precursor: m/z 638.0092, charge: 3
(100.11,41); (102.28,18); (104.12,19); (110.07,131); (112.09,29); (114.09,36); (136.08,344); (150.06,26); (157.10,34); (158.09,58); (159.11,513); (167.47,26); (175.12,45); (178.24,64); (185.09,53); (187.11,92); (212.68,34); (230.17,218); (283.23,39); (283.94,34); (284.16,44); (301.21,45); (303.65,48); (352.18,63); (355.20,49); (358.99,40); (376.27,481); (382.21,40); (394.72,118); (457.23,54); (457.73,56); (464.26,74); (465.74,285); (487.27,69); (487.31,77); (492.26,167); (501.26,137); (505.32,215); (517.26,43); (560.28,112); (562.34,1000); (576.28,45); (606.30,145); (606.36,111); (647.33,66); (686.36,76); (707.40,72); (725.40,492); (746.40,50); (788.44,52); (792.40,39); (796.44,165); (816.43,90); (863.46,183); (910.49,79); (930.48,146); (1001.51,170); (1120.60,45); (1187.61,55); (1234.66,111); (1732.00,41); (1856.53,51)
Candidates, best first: {"SVPSVAHGGPLNAYGEK[TMT6plex]": 0.99}
PTMs: a TMT 6/10/11-plex tag on K17 | Formula: C82[13C]4H135N22[15N]O26 | Explained intensity: 64% | Taxon: Felis catus | Order not shown by the fragments: S1-V2, S4-A6, P10-L11
Marked peaks:
mz,ion
110.07,immonium H
136.08,immonium Y
157.10,int(PS-CO)
159.11,a2
185.09,int(PS)
187.11,b2
230.17,tag ion
284.16,b3
355.20,int(PSVA)
376.27,y1
382.21,int(GPLN)
487.31,y2-H2O
492.26,int(PSVAH)
505.32,y2
562.34,y3
686.36,y11++
707.40,y4-H2O
725.40,y4
792.40,b9
796.44,y5
863.46,y15++
910.49,y6
1187.61,b13
1234.66,y10

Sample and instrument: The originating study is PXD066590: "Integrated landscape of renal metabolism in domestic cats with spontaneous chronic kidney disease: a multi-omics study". The sample under study is from Felis catus. enzyme=trypsin. The mass spectrometer used for acquisition was Orbitrap Fusion Lumos.